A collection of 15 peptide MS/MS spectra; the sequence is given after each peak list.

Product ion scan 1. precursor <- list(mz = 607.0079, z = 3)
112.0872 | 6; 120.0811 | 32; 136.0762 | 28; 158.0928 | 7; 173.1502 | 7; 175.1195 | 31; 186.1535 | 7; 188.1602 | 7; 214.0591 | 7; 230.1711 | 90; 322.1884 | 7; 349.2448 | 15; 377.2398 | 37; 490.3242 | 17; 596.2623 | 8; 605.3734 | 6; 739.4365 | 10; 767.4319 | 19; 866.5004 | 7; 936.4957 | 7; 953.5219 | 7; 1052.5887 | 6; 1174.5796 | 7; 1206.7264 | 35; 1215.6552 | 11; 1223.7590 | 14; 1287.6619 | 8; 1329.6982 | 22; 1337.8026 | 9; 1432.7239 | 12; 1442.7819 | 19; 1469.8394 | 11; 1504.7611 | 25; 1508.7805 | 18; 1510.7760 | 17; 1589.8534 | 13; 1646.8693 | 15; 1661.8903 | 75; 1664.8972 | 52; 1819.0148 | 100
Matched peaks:
175.1195	y1 +R
322.1884	y2 +F
596.2623	y4 +NC[+57.0215]
953.5219	y5 +K[+229.1629]
1052.5887	y6 +V
1215.6552	y7 +Y
1329.6982	y8 +N
1442.7819	y9 +I
377.2398	b1 +[+229.1629]-F
490.3242	b2 +I
767.4319	b4 +NY
866.5004	b5 +V
1223.7590	b6 +K[+229.1629]
1337.8026	b7 +N
158.0928	y1-NH3
936.4957	y5-NH3
1206.7264	b6-NH3
349.2448	a1
739.4365	a4
1819.0148	prec
112.0872	Imm-R-NH3
120.0811	Imm-F
136.0762	Imm-Y
230.1711	whole tag
Sequence: [+229.1629]-FINYVK[+229.1629]NC[+57.0215]FR 0.99
Precursor mass error: +0.1 ppm
From protein: Nucleophosmin (NPM1, P06748)

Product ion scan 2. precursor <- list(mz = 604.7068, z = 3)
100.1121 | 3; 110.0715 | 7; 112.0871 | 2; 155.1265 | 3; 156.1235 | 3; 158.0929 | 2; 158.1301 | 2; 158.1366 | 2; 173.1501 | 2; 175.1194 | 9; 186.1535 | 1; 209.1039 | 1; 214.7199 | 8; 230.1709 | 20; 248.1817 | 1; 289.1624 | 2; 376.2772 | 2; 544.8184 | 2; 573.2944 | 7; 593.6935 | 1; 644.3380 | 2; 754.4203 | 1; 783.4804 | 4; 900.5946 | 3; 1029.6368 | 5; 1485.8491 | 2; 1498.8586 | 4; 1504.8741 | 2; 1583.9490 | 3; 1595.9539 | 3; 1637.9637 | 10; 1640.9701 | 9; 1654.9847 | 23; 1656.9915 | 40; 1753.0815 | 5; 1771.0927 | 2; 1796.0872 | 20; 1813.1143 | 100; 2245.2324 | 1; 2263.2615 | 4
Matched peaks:
175.1194	y1 +R
289.1624	y2 +N
783.4804	y4 +HK[+229.1629]
900.5946	b4
1029.6368	b5 +E
158.0929	y1-NH3
110.0715	Imm-H
112.0871	Imm-R-NH3
230.1709	whole tag
Sequence: [+229.1629]-EK[+229.1629]ALEHK[+229.1629]NR 0.90
Precursor mass error: -0.0 ppm
From protein: Eukaryotic translation initiation factor 3 subunit A (EIF3A, Q14152)

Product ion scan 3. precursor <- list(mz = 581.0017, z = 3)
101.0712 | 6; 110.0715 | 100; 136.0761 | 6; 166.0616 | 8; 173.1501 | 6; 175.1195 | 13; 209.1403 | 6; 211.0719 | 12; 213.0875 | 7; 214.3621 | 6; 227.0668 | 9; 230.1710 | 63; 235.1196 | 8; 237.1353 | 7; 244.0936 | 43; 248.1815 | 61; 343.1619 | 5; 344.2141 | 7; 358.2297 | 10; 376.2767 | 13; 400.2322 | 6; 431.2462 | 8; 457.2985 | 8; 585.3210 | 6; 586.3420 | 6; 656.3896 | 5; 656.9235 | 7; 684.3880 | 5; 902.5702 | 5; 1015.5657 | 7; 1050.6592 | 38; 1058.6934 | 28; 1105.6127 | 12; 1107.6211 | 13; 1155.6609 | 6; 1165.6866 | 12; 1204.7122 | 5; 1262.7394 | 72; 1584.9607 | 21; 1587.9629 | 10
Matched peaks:
175.1195	y1 +R
400.2322	y3 +PQ
1155.6609	y7
358.2297	b1 +[+229.1629]-Q
586.3420	b3 +LD
1204.7122	b6 +NFK[+229.1629]
343.1619	internal LDN
101.0712	Imm-Q
110.0715	Imm-H
230.1710	whole tag
Sequence: [+229.1629]-QLDNFK[+229.1629]HPQR 0.99
Precursor mass error: -0.2 ppm
From protein: RNA-binding protein 12B (RBM12B, Q8IXT5)

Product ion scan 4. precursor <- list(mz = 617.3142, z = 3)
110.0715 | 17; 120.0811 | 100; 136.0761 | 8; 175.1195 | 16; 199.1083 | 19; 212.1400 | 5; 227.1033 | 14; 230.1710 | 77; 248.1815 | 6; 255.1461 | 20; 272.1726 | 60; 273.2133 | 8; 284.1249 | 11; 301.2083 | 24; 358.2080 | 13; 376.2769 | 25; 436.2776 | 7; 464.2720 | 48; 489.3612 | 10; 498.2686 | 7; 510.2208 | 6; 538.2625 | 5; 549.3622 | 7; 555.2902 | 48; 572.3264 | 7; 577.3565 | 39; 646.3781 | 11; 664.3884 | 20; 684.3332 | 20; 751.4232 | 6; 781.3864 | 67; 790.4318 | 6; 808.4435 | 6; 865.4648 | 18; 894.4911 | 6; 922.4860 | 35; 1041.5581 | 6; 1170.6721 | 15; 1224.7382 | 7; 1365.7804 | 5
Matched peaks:
175.1195	y1 +R
272.1726	y2 +P
498.2686	y4 +PE
555.2902	y5 +G
684.3332	y6 +E
781.3864	y7 +P
301.2083	b1 +[+229.1629]-A
464.2720	b2 +Y
577.3565	b3 +L
664.3884	b4 +S
751.4232	b5 +S
808.4435	b6 +G
865.4648	b7 +G
922.4860	b8 +G
255.1461	y2-NH3
538.2625	y5-NH3
646.3781	b4-H2O
790.4318	b6-H2O
273.2133	a1
436.2776	a2
549.3622	a3
894.4911	a8
199.1083	internal PE-CO
227.1033	internal PE
284.1249	internal PEG
510.2208	internal PEGPE
120.0811	Imm-F
136.0761	Imm-Y
230.1710	whole tag
Sequence: [+229.1629]-AYLSSGGGFPEGPEPR 0.99
Precursor mass error: -0.1 ppm
From protein: Splicing regulator ARVCF (ARVCF, O00192)

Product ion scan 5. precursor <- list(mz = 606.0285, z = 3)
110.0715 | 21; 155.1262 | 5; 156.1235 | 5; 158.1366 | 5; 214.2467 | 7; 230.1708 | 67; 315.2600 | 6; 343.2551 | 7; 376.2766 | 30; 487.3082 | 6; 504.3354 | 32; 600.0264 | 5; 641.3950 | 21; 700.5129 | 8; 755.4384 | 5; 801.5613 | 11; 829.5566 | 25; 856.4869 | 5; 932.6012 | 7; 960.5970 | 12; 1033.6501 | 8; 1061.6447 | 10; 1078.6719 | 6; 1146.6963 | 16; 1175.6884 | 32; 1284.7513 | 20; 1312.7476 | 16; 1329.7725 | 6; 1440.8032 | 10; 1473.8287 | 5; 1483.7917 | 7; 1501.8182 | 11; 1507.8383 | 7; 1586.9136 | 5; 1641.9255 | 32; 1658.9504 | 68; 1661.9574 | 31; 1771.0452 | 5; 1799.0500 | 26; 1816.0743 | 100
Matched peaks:
376.2766	y1 +K[+229.1629]
504.3354	y2 +Q
641.3950	y3 +H
755.4384	y4 +N
856.4869	y5 +T
1473.8287	y8 +K[+229.1629]EM
343.2551	b1 +[+229.1629]-L
700.5129	b2 +K[+229.1629]
829.5566	b3 +E
960.5970	b4 +M
1061.6447	b5 +T
1175.6884	b6 +N
1312.7476	b7 +H
1440.8032	b8 +Q
487.3082	y2-NH3
315.2600	a1
801.5613	a3
932.6012	a4
1033.6501	a5
1284.7513	a7
600.0264	prec-H2O+++
1816.0743	prec
110.0715	Imm-H
230.1708	whole tag
Sequence: [+229.1629]-LK[+229.1629]EMTNHQK[+229.1629] 0.99
Precursor mass error: -0.5 ppm
From protein: Kinesin-1 heavy chain (KIF5B, P33176)

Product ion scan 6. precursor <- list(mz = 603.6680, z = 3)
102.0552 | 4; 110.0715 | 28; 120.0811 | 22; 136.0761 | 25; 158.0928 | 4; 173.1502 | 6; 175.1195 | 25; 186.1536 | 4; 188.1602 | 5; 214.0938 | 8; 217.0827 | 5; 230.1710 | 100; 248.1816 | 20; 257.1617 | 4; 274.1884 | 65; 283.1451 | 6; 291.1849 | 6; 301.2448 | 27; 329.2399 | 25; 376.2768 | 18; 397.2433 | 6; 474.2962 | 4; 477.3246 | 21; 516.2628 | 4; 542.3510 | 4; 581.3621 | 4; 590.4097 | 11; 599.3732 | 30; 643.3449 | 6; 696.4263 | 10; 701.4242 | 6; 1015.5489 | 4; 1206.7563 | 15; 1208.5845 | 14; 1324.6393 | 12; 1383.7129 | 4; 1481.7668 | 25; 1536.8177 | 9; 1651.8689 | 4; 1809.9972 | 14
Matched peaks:
175.1195	y1 +R
274.1884	y2 +V
1383.7129	y10
329.2399	b1 +[+229.1629]-V
643.3449	b4 +PC[+57.0215]G
158.0928	y1-NH3
257.1617	y2-NH3
301.2448	a1
120.0811	Imm-F
230.1710	whole tag
Sequence: [+229.1629]-VPC[+57.0215]GFAAMK[+229.1629]DVR 0.90
Precursor mass error: -1.2 ppm
From protein: ER degradation-enhancing alpha-mannosidase-like protein 3 (EDEM3, Q9BZQ6)

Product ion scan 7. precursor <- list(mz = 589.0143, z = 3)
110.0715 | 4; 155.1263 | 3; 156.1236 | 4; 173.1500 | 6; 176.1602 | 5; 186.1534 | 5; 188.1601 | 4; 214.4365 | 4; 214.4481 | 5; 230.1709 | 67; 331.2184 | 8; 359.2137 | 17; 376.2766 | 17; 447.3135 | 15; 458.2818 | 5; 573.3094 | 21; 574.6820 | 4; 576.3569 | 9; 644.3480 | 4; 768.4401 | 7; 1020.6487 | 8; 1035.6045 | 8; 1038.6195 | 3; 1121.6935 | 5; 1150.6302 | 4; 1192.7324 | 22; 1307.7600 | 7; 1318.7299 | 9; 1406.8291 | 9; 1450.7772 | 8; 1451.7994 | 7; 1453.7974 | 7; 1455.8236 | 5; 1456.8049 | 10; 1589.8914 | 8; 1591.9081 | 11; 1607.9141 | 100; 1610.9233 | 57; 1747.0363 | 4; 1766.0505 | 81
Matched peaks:
376.2766	y1 +K[+229.1629]
447.3135	y2 +A
576.3569	y3 +E
1020.6487	y5 +SK[+229.1629]
1121.6935	y6 +T
1192.7324	y7 +A
1307.7600	y8 +D
1406.8291	y9 +V
359.2137	b1 +[+229.1629]-E
458.2818	b2 +V
573.3094	b3 +D
644.3480	b4 +A
1318.7299	b8
331.2184	a1
230.1709	whole tag
Sequence: [+229.1629]-EVDATSK[+229.1629]EAK[+229.1629] 0.99
Precursor mass error: -1.5 ppm
From protein: Craniofacial development protein 1 (CFDP1, Q9UEE9)

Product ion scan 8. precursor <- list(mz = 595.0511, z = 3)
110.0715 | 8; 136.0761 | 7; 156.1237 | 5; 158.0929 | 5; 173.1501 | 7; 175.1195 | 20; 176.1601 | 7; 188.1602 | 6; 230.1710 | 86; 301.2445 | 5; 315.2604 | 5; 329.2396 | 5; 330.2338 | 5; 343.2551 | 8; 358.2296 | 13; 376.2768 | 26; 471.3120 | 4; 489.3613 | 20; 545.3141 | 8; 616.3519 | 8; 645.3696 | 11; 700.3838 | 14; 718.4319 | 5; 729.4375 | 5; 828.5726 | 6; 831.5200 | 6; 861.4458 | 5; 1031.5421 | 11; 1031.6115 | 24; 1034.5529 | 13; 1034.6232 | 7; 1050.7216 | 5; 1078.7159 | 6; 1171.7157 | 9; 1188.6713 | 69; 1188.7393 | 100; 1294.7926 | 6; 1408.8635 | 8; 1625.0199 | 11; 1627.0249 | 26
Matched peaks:
376.2768	y1 +K[+229.1629]
489.3613	y2 +I
343.2551	b1 +[+229.1629]-L
471.3120	b2 +Q
828.5726	b3 +K[+229.1629]
1078.7159	b5 +LH
1294.7926	b7 +SE
315.2604	a1
1050.7216	a5
110.0715	Imm-H
230.1710	whole tag
Sequence: [+229.1629]-LQK[+229.1629]LHSEIK[+229.1629] 0.90
Precursor mass error: -1.2 ppm
From protein: Hepatoma-derived growth factor-related protein 2 (HDGFL2, Q7Z4V5)

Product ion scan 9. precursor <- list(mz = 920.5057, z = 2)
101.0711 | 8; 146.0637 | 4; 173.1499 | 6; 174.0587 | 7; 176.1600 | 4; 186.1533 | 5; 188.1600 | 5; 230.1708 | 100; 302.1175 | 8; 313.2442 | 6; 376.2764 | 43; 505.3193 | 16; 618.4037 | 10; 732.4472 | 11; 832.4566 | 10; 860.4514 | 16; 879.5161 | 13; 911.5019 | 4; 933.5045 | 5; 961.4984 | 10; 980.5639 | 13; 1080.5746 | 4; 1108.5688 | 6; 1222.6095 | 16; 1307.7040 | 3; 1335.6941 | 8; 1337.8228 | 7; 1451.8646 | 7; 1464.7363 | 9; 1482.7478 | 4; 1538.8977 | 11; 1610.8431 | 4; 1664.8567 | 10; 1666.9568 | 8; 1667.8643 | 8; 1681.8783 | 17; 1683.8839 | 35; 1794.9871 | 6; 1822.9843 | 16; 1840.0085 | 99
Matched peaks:
376.2764	y1 +K[+229.1629]
505.3193	y2 +E
618.4037	y3 +L
732.4472	y4 +N
879.5161	y5 +F
980.5639	y6 +T
1337.8228	y7 +K[+229.1629]
1451.8646	y8 +N
1538.8977	y9 +S
1666.9568	y10 +Q
174.0587	b1 +[+42.0106]-M
302.1175	b2 +Q
860.4514	b5 +SNK[+229.1629]
961.4984	b6 +T
1108.5688	b7 +F
1222.6095	b8 +N
1335.6941	b9 +L
1464.7363	b10 +E
146.0637	a1
832.4566	a5
933.5045	a6
1080.5746	a7
1307.7040	a9
911.5019	prec-H2O++
1840.0085	prec
101.0711	Imm-Q
230.1708	whole tag
Sequence: [+42.0106]-MQSNK[+229.1629]TFNLEK[+229.1629] 0.99
Precursor mass error: +0.1 ppm
From protein: Non-POU domain-containing octamer-binding protein (NONO, Q15233)

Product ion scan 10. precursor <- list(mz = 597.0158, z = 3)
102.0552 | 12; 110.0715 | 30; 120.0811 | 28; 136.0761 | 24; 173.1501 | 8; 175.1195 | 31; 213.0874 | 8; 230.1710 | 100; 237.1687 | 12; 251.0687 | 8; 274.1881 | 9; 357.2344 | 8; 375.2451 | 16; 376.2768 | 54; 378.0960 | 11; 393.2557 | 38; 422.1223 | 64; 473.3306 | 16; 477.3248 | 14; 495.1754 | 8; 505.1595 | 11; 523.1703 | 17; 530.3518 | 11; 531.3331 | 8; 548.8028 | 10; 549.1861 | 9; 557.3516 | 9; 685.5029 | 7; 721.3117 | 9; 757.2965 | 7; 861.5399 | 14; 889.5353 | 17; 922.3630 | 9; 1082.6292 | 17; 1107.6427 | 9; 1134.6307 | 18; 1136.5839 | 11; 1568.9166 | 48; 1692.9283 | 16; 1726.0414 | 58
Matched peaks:
376.2768	y1 +K[+229.1629]
477.3248	y2 +T
889.5353	b4
861.5399	a4
136.0761	Imm-Y
230.1710	whole tag
Sequence: [+229.1629]-K[+229.1629]GMNM[+15.9949]YLTK[+229.1629] 0.85
Precursor mass error: +0.5 ppm

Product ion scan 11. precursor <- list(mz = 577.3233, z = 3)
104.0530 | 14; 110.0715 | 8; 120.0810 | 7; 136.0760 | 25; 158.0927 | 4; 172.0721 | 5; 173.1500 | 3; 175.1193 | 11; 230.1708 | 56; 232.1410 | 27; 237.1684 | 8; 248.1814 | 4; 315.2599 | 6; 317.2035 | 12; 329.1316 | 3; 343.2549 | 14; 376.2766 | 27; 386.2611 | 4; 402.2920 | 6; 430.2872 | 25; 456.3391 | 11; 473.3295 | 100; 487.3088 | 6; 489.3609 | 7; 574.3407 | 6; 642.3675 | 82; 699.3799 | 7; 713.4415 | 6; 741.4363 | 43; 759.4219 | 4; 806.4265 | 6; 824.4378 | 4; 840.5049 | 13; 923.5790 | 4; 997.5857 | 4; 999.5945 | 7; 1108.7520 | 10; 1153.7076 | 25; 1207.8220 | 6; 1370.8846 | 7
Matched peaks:
376.2766	y1 +K[+229.1629]
473.3295	y2 +P
237.1684	y2++
759.4219	y5 +NGD
317.2035	b1 +[+229.1629]-S
430.2872	b2 +L
642.3675	b4 +PD
741.4363	b5 +V
840.5049	b6 +V
402.2920	a2
713.4415	a5
172.0721	internal NG
104.0530	Imm-M
230.1708	whole tag
Sequence: [+229.1629]-SLPDVVMNGDPK[+229.1629] 0.99
Precursor mass error: -0.3 ppm
From protein: Cysteine desulfurase (NFS1, Q9Y697)

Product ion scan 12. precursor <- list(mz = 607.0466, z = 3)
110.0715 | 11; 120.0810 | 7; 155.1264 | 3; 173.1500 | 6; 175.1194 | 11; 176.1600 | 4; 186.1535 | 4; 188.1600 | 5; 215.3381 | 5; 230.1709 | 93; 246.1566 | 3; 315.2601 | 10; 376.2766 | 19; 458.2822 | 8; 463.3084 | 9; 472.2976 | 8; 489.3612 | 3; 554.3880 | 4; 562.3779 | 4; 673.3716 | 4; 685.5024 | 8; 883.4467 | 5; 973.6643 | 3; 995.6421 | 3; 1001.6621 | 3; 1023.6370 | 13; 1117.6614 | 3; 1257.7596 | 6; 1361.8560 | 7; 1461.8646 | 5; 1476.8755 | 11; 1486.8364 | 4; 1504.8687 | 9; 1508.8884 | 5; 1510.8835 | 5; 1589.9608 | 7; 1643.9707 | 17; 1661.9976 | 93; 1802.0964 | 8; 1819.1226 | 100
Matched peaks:
376.2766	y1 +K[+229.1629]
463.3084	y2 +S
562.3779	y3 +V
1361.8560	y8
1476.8755	y9 +D
458.2822	b2 +[+229.1629]-ID
673.3716	b4 +TN
1257.7596	b7 +LNK[+229.1629]
315.2601	a1
1819.1226	prec
230.1709	whole tag
Sequence: [+229.1629]-IDTNLNK[+229.1629]VSK[+229.1629] 0.90
Precursor mass error: -0.2 ppm
From protein: Succinate dehydrogenase [ubiquinone] iron-sulfur subunit, mitochondrial (SDHB, P21912)

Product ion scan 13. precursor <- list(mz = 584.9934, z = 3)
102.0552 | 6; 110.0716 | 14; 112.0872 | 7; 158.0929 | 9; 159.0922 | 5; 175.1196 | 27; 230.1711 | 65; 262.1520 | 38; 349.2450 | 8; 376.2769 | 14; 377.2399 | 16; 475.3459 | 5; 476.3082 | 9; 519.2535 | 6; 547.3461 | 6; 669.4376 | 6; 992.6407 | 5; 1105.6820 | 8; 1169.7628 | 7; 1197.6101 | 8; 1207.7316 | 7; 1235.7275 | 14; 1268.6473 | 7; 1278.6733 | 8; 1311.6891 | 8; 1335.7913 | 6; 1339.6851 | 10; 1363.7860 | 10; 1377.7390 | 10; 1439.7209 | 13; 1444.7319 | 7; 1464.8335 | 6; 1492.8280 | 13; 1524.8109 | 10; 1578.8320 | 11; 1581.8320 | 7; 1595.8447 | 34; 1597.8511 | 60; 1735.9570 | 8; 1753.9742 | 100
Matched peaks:
175.1196	y1 +R
262.1520	y2 +S
519.2535	y4 +QE
377.2399	b1 +[+229.1629]-F
476.3082	b2 +V
547.3461	b3 +A
1105.6820	b6 +SK[+229.1629]N
158.0929	y1-NH3
349.2450	a1
102.0552	Imm-E
112.0872	Imm-R-NH3
230.1711	whole tag
Sequence: [+229.1629]-FVASK[+229.1629]NEQESR 0.99
Precursor mass error: +0.7 ppm
From protein: RalBP1-associated Eps domain-containing protein 1 (REPS1, Q96D71)

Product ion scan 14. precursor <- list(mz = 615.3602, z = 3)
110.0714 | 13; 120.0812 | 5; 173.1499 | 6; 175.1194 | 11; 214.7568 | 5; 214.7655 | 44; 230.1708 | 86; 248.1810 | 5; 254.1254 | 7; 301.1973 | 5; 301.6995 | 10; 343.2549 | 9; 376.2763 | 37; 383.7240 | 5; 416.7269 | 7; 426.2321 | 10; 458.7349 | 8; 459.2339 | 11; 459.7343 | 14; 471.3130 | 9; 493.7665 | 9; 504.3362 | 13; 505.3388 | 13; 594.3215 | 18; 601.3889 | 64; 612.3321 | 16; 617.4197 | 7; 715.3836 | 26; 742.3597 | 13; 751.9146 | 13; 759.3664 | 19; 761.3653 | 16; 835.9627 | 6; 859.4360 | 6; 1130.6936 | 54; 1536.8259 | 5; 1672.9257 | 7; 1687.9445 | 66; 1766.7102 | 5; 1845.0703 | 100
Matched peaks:
376.2763	y1 +K[+229.1629]
504.3362	y2 +Q
617.4197	y3 +L
343.2549	b1 +[+229.1629]-I
471.3130	b2 +Q
715.3836	b4 +ED
230.1708	whole tag
Sequence: [+229.1629]-IQEDNRLELQK[+229.1629] 0.90
Precursor mass error: +1.0 ppm
From protein: Splicing factor Cactin (CACTIN, Q8WUQ7)

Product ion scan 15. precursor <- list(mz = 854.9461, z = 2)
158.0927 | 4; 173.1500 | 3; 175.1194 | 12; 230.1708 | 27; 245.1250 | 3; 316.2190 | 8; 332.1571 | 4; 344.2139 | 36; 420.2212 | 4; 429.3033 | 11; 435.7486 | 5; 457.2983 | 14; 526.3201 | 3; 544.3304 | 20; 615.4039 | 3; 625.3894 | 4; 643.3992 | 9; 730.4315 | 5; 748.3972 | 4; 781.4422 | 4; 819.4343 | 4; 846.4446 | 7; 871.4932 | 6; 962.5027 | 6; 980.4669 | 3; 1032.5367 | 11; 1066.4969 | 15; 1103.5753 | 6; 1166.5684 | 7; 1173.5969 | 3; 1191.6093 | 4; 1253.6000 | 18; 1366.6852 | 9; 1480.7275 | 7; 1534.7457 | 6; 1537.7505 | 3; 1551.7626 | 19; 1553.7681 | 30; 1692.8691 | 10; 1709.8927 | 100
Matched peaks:
175.1194	y1 +R
420.2212	y4 +ASS
748.3972	y8
819.4343	y9 +A
1066.4969	y11 +SC[+57.0215]
344.2139	b1 +[+229.1629]-N
457.2983	b2 +L
544.3304	b3 +S
643.3992	b4 +V
730.4315	b5 +S
1032.5367	b8 +C[+57.0215]AA
1103.5753	b9 +A
158.0927	y1-NH3
245.1250	y2-NH3
332.1571	y3-NH3
526.3201	b3-H2O
625.3894	b4-H2O
316.2190	a1
429.3033	a2
615.4039	a4
230.1708	whole tag
Sequence: [+229.1629]-NLSVSC[+57.0215]AAASVASSR 0.99
Precursor mass error: -0.0 ppm
From protein: Endoribonuclease Dicer (DICER1, Q9UPY3)

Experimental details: Sampled organism(s): Homo sapiens. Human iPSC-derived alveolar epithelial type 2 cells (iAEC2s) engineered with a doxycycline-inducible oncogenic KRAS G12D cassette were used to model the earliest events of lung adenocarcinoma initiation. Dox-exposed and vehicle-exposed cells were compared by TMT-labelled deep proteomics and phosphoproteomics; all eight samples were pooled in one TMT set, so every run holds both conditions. Proteolysis: trypsin. Note that the instrument was Q Exactive HF-X. Where isotope peaks gave a fragment's charge, it was converted to its singly charged m/z.